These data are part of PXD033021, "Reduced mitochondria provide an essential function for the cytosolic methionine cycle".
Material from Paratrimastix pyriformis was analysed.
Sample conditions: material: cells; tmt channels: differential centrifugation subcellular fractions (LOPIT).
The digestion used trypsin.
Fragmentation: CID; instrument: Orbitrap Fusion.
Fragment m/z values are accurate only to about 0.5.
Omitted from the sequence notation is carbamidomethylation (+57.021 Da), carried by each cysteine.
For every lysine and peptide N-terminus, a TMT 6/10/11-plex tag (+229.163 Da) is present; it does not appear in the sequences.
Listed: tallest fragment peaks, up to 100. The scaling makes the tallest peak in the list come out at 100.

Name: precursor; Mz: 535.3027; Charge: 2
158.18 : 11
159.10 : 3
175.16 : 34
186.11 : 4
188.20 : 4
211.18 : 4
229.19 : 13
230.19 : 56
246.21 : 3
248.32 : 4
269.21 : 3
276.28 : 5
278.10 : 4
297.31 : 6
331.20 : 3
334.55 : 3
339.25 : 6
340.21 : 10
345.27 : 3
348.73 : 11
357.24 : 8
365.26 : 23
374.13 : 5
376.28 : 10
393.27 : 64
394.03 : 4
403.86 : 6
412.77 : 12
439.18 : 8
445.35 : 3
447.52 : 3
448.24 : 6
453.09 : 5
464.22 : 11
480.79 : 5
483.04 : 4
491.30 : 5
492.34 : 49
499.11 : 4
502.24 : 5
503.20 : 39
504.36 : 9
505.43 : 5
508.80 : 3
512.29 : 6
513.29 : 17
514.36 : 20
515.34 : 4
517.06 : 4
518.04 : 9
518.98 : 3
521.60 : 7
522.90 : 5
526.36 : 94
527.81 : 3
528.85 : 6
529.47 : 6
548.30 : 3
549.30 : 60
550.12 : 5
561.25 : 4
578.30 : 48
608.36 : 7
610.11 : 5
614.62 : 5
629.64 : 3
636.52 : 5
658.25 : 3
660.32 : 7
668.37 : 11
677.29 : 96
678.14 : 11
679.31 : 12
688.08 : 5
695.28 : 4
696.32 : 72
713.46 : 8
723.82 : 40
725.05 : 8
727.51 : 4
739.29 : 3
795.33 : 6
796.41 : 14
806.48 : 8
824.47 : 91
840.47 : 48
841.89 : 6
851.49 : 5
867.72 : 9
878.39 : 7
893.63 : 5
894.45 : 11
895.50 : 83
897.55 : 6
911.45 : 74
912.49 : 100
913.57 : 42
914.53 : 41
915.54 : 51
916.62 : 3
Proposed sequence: YVGFQAR (0.99)
Formula: C47[13C]4H77N12[15N]O12 | Calculated monoisotopic mass: 1068.5919 Da | Explained intensity: 48% | Cleavages seen: 6 of 6 | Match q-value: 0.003 | Species: Paratrimastix pyriformis
Peak identities:
- 677.29: y6
- 526.36: p-H2O++
- 824.47: b5
- 895.50: b6
- 696.32: b4
- 393.27: b1
- 549.30: b3
- 492.34: b2
- 578.30: y5
- 175.16: y1
- 365.26: a1
- 229.19: y2-NH3
- 464.22: a2
- 678.14: y6 M+1
- 668.37: a4
- 158.18: y1-NH3
- 806.48: b5-H2O
- 357.24: y3-NH3
- 660.32: y6-NH3
- 550.12: b3 M+1
- 374.13: y3
- 561.25: y5-NH3
- 246.21: y2